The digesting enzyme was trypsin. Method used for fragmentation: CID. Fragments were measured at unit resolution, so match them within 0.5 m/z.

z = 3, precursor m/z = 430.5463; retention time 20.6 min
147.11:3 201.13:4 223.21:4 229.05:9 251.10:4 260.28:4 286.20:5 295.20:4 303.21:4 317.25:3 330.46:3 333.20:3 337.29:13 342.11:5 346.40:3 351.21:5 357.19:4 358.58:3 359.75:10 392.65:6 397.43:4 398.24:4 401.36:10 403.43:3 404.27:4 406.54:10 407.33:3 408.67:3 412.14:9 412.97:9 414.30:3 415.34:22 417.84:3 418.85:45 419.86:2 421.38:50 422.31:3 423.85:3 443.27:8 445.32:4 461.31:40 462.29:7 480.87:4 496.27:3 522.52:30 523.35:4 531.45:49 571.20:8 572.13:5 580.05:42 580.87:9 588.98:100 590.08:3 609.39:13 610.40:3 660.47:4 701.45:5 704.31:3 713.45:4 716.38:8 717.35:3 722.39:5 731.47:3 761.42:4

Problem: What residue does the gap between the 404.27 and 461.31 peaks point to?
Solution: The spacing comes out at 57.04. That corresponds to glycine (G), residue mass 57.02.

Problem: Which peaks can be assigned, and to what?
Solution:
303.21: y2
404.27: y3
461.31: y4
412.14: y7^2
531.45: y9^2
588.98: y10^2
229.05: b2
415.34: b7^2
406.54: b7-H2O^2 or b7-NH3^2
462.29: y4 isotope

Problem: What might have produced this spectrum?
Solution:
* IDTHAYQGTQR (99%)

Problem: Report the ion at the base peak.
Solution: Ion y10^2 is the peak at m/z 588.98: the last 10 residues (DTHAYQGTQR), charge 2+.

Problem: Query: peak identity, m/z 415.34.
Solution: The ion b7^2 gives the peak at m/z 415.34; it corresponds to the first 7 residues (IDTHAYQ), charge 2+.